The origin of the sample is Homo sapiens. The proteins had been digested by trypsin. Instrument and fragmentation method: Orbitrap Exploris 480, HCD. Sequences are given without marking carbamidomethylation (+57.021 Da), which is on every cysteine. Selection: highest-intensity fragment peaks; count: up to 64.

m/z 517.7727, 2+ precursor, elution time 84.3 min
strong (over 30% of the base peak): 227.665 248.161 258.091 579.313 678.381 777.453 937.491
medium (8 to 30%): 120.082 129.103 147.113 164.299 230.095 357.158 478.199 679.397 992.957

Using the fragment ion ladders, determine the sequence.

The precursor ion at m/z 517.7727 carries charge 2+, so its neutral mass is 1033.531 Da.

Starting from water plus a proton (19.018), the y series reads from the C-terminus:
y1 147.113: +128.095 = K
y2 248.161: +101.048 = T
y? 579.313: +331.152 = a gap (residues unknown)
y? 678.381: +99.068 = V
y? 777.453: +99.072 = V
y? 937.491: +160.038 = C(+57.02)
Remainder from the last y ion to MH+: 97.05 = P

b fragments, read from the N-terminus, starting with one proton (1.007):
b2 258.091: +257.084 = a gap that may be C(+57.02) + P, or E + Q (this step gives no order)
b3 357.158: +99.067 = V

So far the sequence reads PCVV{331.152}TK, with masses in place of the unread parts.

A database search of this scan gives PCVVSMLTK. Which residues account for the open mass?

SML weighs 331.157, for the gap of 331.152.
Calculated mass 1033.530 Da; observed 1033.531 Da.

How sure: firm
What each peak is: 147.113 y1, 248.161 y2, 579.313 y5, 678.381 y6, 777.453 y7, 937.491 y8, 258.091 b2, 357.158 b3, 129.103 y1-H2O, 230.095 a2